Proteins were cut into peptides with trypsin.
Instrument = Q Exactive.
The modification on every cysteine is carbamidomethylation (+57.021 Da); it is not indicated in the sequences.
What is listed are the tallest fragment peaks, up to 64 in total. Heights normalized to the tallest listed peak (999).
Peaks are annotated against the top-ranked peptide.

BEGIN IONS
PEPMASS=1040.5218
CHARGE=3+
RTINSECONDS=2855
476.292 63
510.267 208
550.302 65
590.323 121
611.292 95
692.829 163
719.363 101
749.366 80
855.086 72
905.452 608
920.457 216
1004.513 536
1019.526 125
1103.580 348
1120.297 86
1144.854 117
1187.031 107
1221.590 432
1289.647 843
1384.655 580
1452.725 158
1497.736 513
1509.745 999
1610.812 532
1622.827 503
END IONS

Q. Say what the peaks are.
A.
476.29,y4
590.32,y5 +N
719.36,y6 +E
905.45,y7 +W
1004.51,y8 +V
1103.58,y9 +V
1289.65,y11 +GE
1452.73,y12 +Y
1509.75,y13 +G
1622.83,y14 +I
550.30,b5
920.46,b8 +NQQ
1019.53,b9 +V
510.27,b9^2
1221.59,b11 +SD
611.29,b11^2
1384.66,b12 +Y
692.83,b12^2
1497.74,b13 +I
749.37,b13^2
1610.81,b14 +I

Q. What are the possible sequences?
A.
1. HLAEVNQQVSDYIIGYGEVVWENSTLR (confident)

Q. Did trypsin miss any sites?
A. Zero.

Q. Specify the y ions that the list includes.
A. y4, y5, y6, y7, y8, y9, y11, y12, y13 and y14.

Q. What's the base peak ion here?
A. Assignment for m/z 1509.745: y13, i.e. the last 13 residues (GYGEVVWENSTLR), charge 1+.

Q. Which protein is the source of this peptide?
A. UPF0496 protein At3g28290 (At3g28290, P0DI78), residues 69 to 95; the same sequence is also encoded elsewhere (other genes: 1).